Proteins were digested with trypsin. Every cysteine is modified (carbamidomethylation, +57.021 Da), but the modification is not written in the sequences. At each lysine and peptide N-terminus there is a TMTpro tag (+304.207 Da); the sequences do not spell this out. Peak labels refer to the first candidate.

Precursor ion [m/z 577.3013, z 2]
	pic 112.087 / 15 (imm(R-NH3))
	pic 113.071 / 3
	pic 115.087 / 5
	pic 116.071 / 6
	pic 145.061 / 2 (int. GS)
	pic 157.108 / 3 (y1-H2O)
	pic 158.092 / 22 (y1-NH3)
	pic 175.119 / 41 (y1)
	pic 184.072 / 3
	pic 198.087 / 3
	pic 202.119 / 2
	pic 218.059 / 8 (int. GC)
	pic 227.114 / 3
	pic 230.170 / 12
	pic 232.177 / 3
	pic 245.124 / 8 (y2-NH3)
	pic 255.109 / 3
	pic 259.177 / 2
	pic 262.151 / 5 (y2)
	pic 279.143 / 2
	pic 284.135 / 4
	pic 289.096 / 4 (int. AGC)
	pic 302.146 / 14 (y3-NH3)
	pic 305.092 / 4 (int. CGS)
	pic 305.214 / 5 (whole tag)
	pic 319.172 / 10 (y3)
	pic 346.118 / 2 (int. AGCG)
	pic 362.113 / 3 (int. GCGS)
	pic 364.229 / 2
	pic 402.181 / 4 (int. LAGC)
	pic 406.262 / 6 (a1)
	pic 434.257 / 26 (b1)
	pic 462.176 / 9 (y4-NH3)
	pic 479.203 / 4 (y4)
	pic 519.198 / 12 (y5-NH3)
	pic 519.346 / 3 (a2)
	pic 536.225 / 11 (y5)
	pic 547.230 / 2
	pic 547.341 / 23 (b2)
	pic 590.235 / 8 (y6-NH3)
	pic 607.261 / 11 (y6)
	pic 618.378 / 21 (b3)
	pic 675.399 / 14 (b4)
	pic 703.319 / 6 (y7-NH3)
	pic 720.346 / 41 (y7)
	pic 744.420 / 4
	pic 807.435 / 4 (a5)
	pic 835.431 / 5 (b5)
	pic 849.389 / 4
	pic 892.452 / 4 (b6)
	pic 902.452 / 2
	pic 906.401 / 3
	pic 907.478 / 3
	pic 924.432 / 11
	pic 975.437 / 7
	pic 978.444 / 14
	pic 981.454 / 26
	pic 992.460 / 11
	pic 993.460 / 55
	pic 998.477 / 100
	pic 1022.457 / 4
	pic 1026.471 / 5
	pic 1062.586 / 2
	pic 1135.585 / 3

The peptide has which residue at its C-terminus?
Arginine [R].

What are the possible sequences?
ELAGCGSR
Reliability: near certain, 99%

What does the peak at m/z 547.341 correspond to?
Identity of m/z 547.341: b2 - the first 2 residues (EL), charge 1+.

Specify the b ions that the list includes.
b1, b2, b3, b4, b5 and b6.

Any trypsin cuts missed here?
The peptide contains none.